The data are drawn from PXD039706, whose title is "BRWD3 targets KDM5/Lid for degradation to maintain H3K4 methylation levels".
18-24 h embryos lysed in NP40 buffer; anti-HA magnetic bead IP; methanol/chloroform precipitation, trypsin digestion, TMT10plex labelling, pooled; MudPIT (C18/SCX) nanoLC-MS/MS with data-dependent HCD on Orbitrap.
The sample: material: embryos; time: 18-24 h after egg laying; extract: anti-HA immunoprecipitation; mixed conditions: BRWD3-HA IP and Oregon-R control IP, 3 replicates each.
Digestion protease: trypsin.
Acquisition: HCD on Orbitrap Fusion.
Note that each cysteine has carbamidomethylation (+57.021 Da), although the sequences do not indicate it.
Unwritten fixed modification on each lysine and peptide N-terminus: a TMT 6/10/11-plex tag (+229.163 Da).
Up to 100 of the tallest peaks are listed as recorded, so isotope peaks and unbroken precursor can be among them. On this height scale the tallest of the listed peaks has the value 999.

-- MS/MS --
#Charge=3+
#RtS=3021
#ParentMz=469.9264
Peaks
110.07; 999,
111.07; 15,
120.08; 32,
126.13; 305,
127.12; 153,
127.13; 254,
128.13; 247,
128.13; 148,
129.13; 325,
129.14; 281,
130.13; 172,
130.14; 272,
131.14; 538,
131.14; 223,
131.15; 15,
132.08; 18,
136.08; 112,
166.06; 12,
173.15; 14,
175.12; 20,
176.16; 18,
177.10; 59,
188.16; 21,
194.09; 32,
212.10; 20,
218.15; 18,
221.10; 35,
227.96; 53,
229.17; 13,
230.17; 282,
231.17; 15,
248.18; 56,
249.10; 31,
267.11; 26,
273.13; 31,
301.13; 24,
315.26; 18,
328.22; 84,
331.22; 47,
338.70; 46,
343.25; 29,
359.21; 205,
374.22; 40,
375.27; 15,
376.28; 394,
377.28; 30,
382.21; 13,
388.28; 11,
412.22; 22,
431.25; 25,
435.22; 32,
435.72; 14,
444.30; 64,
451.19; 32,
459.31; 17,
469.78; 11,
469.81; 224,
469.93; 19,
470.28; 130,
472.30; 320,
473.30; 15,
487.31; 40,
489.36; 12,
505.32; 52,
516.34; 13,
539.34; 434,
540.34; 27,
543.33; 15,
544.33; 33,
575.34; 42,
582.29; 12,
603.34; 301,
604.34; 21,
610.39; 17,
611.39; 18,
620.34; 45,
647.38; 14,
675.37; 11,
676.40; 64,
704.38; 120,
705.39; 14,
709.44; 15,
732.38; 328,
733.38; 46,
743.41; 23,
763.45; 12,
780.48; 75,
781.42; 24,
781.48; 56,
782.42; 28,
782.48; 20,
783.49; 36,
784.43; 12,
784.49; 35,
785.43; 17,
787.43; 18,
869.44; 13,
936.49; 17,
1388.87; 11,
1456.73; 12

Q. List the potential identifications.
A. {"ELMEHYK": "99%"}

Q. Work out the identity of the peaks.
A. imm. H 110.07, imm. H iso1 111.07, tag reporter 126.13, tag reporter 127.12, tag reporter 127.13, tag reporter 128.13, tag reporter 128.13, tag reporter 129.13, tag reporter 129.14, tag reporter 130.13, tag reporter 130.14, tag reporter 131.14, tag reporter 131.14, tag reporter 131.15, imm. Y 136.08, whole tag 230.17, whole tag iso1 231.17, int. EH-H2O 249.10, int. EH 267.11, int. HY-CO 273.13, int. HY 301.13, a1+ 331.22, y3++ 338.70, b1+ 359.21, y1+ 376.28, y1+ iso1 377.28, b5++ 435.22, b5++ iso1 435.72, a2+ 444.30, precursor+++ 469.93, b2+ 472.30, b2+ iso1 473.30, y2+ 539.34, y2+ iso1 540.34, a3+ 575.34, b3+ 603.34, b3+ iso1 604.34, y3+ 676.40, precursor++ 704.38, b4+ 732.38, b4+ iso1 733.38, y4-H2O+ 787.43, b5+ 869.44, y5+ 936.49

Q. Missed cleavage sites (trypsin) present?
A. It has none.